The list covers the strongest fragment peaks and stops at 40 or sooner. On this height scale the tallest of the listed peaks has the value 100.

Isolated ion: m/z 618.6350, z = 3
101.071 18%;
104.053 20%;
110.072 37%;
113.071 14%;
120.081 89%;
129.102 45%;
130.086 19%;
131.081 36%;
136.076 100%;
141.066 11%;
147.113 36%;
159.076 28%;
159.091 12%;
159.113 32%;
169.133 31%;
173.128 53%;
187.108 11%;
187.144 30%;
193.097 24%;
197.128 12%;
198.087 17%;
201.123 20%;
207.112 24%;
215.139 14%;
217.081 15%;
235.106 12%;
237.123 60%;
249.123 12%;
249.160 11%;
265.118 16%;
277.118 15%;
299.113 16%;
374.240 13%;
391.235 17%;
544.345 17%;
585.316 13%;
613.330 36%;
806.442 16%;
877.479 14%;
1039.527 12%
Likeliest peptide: SIDETTQAMAFDGINLK - strong
Calculated monoisotopic mass: 1852.8877 Da
Precursor error: -2.4 ppm
Intensity explained: 35%
Bonds covered: 6 of 16
Stretches of unproven order: S1-I2, D3-M9, F11-D12, G13-I14, N15-L16
Fragment annotation: immonium Q 101.071, immonium M 104.053, immonium F 120.081, y1-H2O 129.102, y1-NH3 130.086, y1 147.113, a2 173.128, b2 201.123, y3 374.240, y5 544.345, y7 806.442, y8 877.479

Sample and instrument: Sample species: Drosophila melanogaster. For digestion, trypsin was used. Mass spectrometer Q Exactive, fragmentation HCD.